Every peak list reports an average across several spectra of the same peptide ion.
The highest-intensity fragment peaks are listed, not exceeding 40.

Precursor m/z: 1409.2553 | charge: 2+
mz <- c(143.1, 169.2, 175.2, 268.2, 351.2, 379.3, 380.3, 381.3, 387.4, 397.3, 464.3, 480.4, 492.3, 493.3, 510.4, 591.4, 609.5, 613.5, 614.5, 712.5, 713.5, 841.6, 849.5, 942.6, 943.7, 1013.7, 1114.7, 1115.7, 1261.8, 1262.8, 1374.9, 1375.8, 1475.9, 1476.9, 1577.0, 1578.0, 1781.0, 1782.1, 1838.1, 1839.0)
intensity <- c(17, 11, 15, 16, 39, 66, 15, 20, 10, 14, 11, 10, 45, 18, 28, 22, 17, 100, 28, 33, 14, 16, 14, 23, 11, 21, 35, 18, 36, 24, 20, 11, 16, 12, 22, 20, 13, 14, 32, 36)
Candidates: {"EPAVLVGNSLGGFTTLFTATEVPELVR": 0.99}
Modifications: none; Monoisotopic mass: 2816.4960 Da; Bonds covered: 17 of 26; Order not shown by the fragments: E1-V4, G7-L10, G12-F13, P23-E24, L25-V26
Fragment annotation:
y1 175.2
y3 387.4
y5 613.5
y6 712.5
y7 841.6
y8 942.6
y9 1013.7
y10 1114.7
y11 1261.8
y12 1374.9
y13 1475.9
y14 1577.0
y16 1781.0
y17 1838.1
b4 397.3
b5 510.4
b6 609.5
b4-H2O 379.3
b5-H2O 492.3
b6-H2O 591.4
b9-H2O 849.5
b4-H2O isotope 380.3
b5-H2O isotope 493.3
y5 isotope 614.5
y6 isotope 713.5
y8 isotope 943.7
y10 isotope 1115.7
y11 isotope 1262.8
y12 isotope 1375.8
y13 isotope 1476.9
y14 isotope 1578.0
y16 isotope 1782.1
y17 isotope 1839.0

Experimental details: The sample was sourced from Zea mays. Acquired with HCD fragmentation. Fragment m/z values are accurate only to about 0.5.